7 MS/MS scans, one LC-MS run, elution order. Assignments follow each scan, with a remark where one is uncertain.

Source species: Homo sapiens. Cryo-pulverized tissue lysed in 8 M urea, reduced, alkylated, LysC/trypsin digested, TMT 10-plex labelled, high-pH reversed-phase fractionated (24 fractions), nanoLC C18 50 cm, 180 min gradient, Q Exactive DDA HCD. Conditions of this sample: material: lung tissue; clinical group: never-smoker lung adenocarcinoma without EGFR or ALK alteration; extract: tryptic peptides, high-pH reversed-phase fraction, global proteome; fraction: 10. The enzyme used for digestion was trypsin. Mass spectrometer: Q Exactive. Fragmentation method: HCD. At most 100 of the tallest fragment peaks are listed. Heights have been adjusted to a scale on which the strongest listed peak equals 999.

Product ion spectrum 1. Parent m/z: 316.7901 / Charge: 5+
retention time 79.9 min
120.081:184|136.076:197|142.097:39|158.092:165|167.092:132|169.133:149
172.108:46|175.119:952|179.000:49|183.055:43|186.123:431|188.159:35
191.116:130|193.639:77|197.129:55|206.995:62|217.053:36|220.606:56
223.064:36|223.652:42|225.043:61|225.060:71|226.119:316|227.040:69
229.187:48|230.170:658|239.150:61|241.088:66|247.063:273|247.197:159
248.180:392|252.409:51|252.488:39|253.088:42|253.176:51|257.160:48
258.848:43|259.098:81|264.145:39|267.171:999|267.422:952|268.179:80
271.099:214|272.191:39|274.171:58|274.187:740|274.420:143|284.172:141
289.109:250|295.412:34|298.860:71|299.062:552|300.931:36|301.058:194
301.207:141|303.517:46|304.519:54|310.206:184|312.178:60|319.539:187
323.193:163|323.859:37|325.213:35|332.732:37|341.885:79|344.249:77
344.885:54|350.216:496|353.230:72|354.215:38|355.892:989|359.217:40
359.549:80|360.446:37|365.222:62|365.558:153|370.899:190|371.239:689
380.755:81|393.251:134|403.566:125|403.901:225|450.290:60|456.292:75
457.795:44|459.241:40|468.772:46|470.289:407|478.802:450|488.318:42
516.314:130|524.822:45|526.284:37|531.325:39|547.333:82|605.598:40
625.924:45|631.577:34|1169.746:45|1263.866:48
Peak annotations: y1 (175.119), y2 (274.187), y3 (371.239), y3^2+ (186.123), b1^2+ (193.639), b2^2+ (267.171), b4^3+ (268.179), b5^2+ (450.290), b6^2+ (478.802), b6^3+ (319.539), b7^2+ (547.333), b7^3+ (365.222), b8^3+ (403.566), y1-NH3 (158.092), y2-NH3 (257.160), y3-H2O (353.230), y3-NH3 (354.215), b2-NH3 (516.314), b4-NH3^2+ (393.251), b6-NH3^2+ (470.289), imm F (120.081), intact tag (230.170), b7^3+ iso1 (365.558), b8^3+ iso1 (403.901)
Assignment: (tmt)-RFLRPGHDPVR selected as M+1
Confidence: very strong

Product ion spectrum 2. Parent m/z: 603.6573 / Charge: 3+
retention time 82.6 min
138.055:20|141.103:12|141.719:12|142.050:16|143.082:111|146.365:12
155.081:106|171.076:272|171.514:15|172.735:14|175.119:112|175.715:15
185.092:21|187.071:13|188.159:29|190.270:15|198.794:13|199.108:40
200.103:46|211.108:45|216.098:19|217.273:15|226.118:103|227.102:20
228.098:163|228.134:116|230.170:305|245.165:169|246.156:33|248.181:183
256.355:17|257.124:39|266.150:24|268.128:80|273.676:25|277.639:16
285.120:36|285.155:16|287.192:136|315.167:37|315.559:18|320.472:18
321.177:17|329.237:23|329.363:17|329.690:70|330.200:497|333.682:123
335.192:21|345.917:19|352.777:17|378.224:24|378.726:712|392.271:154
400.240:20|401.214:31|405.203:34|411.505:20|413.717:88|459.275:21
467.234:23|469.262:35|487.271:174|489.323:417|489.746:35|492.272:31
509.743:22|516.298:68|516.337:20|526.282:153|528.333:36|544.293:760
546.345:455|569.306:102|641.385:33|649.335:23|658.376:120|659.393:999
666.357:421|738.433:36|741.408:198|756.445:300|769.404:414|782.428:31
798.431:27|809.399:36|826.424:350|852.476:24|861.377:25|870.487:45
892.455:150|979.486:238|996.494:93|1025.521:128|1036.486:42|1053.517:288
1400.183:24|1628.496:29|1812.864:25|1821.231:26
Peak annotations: y2 (489.323), y2^2+ (245.165), y3 (546.345), y3^2+ (273.676), y4 (659.393), y4^2+ (330.200), y5 (756.445), y5^2+ (378.726), y7 (870.487), y8^2+ (492.272), b1 (287.192), b2 (400.240), b3 (487.271), b4 (544.293), b6 (769.404), b7 (826.424), b9 (996.494), b10 (1053.517), y3-H2O (528.333), y4-H2O (641.385), b3-H2O (469.262), b4-H2O (526.282), b7-NH3 (809.399), b10-NH3 (1036.486), a3 (459.275), a4 (516.298), a6 (741.408), a7 (798.431), a10 (1025.521), int. GP(ox)-CO (143.082), int. GP (155.081), int. GP(ox) (171.076), int. PP(ox) (211.108), int. PQ (226.118), int. GP(ox)G (228.098), int. GPP(ox) (268.128), int. GP(ox)GG (285.120), intact tag (230.170)
Assignment: (tmt)-GP(ox)SGPQGP(ox)GGPP(ox)GP(ox)K(tmt)
Confidence: strong

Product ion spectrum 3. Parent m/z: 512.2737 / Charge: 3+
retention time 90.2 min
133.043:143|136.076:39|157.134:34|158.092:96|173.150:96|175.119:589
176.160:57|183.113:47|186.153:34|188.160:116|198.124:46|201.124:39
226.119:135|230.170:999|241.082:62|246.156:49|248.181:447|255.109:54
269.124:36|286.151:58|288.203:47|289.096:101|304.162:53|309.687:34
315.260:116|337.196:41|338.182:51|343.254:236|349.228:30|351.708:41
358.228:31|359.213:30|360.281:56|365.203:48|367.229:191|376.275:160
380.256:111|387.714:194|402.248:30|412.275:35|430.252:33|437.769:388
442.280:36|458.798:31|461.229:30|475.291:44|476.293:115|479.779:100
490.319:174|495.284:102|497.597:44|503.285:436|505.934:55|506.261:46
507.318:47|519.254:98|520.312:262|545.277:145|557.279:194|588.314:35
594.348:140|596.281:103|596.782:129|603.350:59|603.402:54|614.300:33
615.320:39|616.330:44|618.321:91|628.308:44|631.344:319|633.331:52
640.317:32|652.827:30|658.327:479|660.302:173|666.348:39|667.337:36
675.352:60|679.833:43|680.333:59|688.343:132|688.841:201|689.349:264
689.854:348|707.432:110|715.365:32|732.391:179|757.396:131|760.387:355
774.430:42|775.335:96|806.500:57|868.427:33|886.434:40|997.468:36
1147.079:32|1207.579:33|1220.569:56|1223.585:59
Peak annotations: y1 (175.119), y2 (304.162), y5 (675.352), y5^2+ (338.182), y6 (774.430), y6^2+ (387.714), y9^2+ (596.281), b1 (343.254), b2 (503.285), b3 (631.344), b4 (760.387), y1-NH3 (158.092), y2-H2O (286.151), y4-NH3 (557.279), y5-NH3 (658.327), y6-NH3 (757.396), y7-NH3 (886.434), a1 (315.260), a2 (475.291), a3 (603.350), a4 (732.391), parent-H2O^3+ (505.934), parent-NH3^3+ (506.261), imm C(cam) (133.043), intact tag (230.170), y9^2+ iso1 (596.782)
Assignment: (tmt)-LC(cam)QEVTNRER selected as M+1
Confidence: very strong

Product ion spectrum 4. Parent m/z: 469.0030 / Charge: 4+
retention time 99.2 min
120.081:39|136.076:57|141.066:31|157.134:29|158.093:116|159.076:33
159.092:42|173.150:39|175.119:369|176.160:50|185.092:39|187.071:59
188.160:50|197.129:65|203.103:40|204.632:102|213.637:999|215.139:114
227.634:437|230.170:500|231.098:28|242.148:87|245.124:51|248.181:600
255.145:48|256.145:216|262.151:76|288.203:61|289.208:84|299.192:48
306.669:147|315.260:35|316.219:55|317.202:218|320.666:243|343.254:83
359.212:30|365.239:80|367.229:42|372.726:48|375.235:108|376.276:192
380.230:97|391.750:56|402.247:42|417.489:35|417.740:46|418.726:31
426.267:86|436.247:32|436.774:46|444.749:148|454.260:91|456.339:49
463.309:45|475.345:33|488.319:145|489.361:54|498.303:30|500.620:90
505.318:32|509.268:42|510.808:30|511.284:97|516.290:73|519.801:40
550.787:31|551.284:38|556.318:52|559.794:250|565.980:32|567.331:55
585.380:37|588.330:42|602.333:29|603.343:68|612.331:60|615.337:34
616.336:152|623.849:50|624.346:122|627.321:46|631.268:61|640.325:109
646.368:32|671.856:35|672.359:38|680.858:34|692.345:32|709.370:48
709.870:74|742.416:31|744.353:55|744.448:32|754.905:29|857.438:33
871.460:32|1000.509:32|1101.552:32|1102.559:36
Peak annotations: y1 (175.119), y2 (262.151), y3 (375.235), y4 (488.319), y5 (603.343), y6^2+ (380.230), y7^2+ (444.749), y8^2+ (509.268), y9^2+ (559.794), y10^2+ (616.336), y11^2+ (680.858), y12^2+ (709.370), b1 (317.202), b2 (454.260), b2^2+ (227.634), b3 (511.284), b3^2+ (256.145), b4 (640.325), b4^2+ (320.666), b10^2+ (692.345), y1-NH3 (158.093), y2-NH3 (245.124), y6-NH3 (742.416), y7-NH3 (871.460), y8-NH3 (1000.509), y9-NH3 (1101.552), y9-H2O^2+ (550.787), y9-NH3^2+ (551.284), y11-H2O^2+ (671.856), b2-H2O (436.247), b6-H2O^2+ (418.726), a1 (289.208), a2 (426.267), a4 (612.331), int. RDIL (498.303), intact tag (230.170), y11-H2O^2+ iso1 (672.359), y12^2+ iso1 (709.870), y9-NH3 iso1 (1102.559)
Assignment: (tmt)-SHGEITEERDILSR selected as M+2
Confidence: very strong

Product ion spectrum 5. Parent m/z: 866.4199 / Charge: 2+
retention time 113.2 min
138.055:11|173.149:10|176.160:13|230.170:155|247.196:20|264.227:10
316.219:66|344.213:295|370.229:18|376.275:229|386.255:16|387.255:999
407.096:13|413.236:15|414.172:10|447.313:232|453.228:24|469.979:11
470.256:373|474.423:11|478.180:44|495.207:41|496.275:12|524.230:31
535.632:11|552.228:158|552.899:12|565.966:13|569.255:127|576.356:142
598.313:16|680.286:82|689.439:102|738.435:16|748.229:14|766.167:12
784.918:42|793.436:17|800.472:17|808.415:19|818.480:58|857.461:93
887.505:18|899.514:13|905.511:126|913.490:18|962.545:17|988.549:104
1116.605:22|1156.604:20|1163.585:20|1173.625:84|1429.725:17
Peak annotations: y1 (376.275), y2 (447.313), y3 (576.356), y4 (689.439), y5 (818.480), y6 (905.511), b1 (344.213), b2 (495.207), b3 (552.228), b4 (680.286), y5-H2O (800.472), y6-H2O (887.505), y7-CH4SO (988.549), y8-CH4SO (1116.605), y8-NH3 (1163.585), y9-CH4SO (1173.625), b2-NH3 (478.180), a1 (316.219), a3 (524.230), intact tag (230.170)
Assignment: (tmt)-NC(triox)GQM(ox)SEIEAK(tmt)
Confidence: strong

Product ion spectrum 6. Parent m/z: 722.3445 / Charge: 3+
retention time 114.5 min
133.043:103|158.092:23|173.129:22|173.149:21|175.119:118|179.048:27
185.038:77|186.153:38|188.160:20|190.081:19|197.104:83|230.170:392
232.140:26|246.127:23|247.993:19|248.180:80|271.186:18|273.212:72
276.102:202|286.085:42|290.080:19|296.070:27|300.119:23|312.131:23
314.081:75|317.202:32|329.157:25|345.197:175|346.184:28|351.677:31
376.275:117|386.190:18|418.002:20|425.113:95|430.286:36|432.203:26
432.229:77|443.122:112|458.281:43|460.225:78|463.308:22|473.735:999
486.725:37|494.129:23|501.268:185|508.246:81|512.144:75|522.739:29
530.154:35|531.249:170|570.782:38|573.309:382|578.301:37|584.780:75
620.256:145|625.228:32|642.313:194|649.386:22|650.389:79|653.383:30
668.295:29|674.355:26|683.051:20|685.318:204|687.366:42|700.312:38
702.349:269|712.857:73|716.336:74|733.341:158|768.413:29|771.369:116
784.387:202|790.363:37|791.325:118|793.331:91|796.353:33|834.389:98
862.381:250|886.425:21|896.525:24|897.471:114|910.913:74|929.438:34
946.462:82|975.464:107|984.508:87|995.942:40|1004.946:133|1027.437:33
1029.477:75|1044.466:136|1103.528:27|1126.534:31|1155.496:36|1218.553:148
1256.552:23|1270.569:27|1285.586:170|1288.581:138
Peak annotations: y1 (175.119), y2 (232.140), y3 (346.184), y4 (460.225), y5 (620.256), y6 (733.341), y8 (946.462), y8^2+ (473.735), y9^2+ (531.249), y13^2+ (796.353), b1 (345.197), b2 (458.281), b3 (573.309), b4 (702.349), b5 (862.381), b6 (975.464), b7 (1103.528), b8 (1218.553), b10^2+ (716.336), y1-NH3 (158.092), y3-NH3 (329.157), y8-NH3 (929.438), y9-NH3 (1044.466), y9-NH3^2+ (522.739), a1 (317.202), a2 (430.286), a4 (674.355), a5 (834.389), int. EC(cam) (290.080), imm C(cam) (133.043), intact tag (230.170)
Assignment: (tmt)-DIDEC(cam)LQN(deam)GRIC(cam)NNGR selected as M+1
Confidence: strong

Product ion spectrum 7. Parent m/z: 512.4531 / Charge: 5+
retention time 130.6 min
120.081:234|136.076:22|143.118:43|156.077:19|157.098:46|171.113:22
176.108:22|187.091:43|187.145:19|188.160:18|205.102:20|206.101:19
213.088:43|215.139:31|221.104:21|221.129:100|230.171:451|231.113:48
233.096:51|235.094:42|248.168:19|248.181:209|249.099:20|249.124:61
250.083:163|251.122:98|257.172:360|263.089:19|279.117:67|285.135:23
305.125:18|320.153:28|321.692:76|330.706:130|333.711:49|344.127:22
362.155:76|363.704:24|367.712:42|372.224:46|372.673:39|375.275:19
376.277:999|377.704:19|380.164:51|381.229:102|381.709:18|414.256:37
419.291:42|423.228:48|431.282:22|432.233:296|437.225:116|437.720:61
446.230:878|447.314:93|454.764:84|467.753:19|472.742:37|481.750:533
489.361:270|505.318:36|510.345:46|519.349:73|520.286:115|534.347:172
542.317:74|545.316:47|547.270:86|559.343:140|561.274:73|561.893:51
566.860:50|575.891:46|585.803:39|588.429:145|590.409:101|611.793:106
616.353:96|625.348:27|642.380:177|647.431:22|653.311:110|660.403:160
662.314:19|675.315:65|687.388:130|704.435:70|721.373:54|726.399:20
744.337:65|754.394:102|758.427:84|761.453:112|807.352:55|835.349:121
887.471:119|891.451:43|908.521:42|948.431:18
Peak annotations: y1 (376.277), y2^2+ (257.172), y3 (660.403), y3^2+ (330.706), y4 (761.453), y4^2+ (381.229), y5 (908.521), y5^2+ (454.764), y6^2+ (520.286), y7^2+ (585.803), y16^3+ (744.337), b2 (414.256), b3 (542.317), y4-H2O^2+ (372.224), b4-CH4SO (625.348), b5-CH4SO (754.394), b6-CH4SO (891.451), int. MFT-H2O (362.155), int. MFT (380.164), imm F (120.081), intact tag (230.171)
Assignment: (tmt)-PSQM(ox)EHAMETMMFTFHK(tmt) selected as M+1
Confidence: weak
Other possibilities: (tmt)-PSQMEHAM(ox)ETMMFTFHK(tmt) selected as M+1 (very weak); (tmt)-PSQMEHAMETM(ox)MFTFHK(tmt) selected as M+1 (very weak)